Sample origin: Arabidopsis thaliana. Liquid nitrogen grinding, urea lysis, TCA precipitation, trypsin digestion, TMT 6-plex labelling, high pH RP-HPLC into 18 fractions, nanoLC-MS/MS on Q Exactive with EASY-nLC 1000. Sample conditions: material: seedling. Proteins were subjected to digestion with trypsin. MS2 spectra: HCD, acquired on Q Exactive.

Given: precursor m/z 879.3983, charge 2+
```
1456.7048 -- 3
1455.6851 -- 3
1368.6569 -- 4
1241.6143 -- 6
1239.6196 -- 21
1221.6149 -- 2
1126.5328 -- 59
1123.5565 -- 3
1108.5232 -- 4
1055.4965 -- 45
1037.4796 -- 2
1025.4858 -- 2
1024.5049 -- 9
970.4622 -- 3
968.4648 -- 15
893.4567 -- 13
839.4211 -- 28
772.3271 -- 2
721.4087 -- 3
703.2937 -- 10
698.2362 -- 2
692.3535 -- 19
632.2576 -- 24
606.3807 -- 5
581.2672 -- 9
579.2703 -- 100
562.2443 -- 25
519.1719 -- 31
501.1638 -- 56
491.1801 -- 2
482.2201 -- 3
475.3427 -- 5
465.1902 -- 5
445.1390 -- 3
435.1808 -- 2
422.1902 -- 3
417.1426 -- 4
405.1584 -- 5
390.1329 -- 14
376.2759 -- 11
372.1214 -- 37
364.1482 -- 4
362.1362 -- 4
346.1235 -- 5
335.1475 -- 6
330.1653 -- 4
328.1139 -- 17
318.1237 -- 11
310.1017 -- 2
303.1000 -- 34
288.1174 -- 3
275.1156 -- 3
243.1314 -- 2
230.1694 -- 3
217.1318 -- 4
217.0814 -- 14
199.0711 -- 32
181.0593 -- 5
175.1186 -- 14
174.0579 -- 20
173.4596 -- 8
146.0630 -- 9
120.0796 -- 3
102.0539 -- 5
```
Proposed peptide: [Acetyl]-MESEIASEFLPFC[Carbamidomethyl]R, very high, 99%
PTMs: acetylation on the N-terminus and carbamidomethylation on C13
Error: +1.1 ppm
Cleavages seen: 13 of 13
Neutral mass: 1756.782 Da
Order not shown by the fragments: none
Identified fragments:
* 175.1186 = y1
* 335.1475 = y2
* 482.2201 = y3
* 579.2703 = y4
* 692.3535 = y5
* 839.4211 = y6
* 968.4648 = y7
* 1055.4965 = y8
* 1126.5328 = y9
* 1239.6196 = y10
* 1368.6569 = y11
* 1455.6851 = y12
* 174.0579 = b1
* 303.1000 = b2
* 390.1329 = b3
* 519.1719 = b4
* 632.2576 = b5
* 703.2937 = b6
* 318.1237 = y2-NH3
* 465.1902 = y3-NH3
* 562.2443 = y4-NH3
* 1037.4796 = y8-H2O
* 1108.5232 = y9-H2O
* 1221.6149 = y10-H2O
* 372.1214 = b3-H2O
* 501.1638 = b4-H2O
* 146.0630 = a1
* 362.1362 = a3
* 491.1801 = a4
* 199.0711 = internal ES-H2O
* 217.0814 = internal ES
* 243.1314 = internal EI
* 288.1174 = internal ASE
* 328.1139 = internal ESE-H2O
* 330.1653 = internal SEI
* 346.1235 = internal ESE
* 364.1482 = internal SEF
* 405.1584 = internal PFC[Carbamidomethyl]
* 102.0539 = immonium E
* 120.0796 = immonium F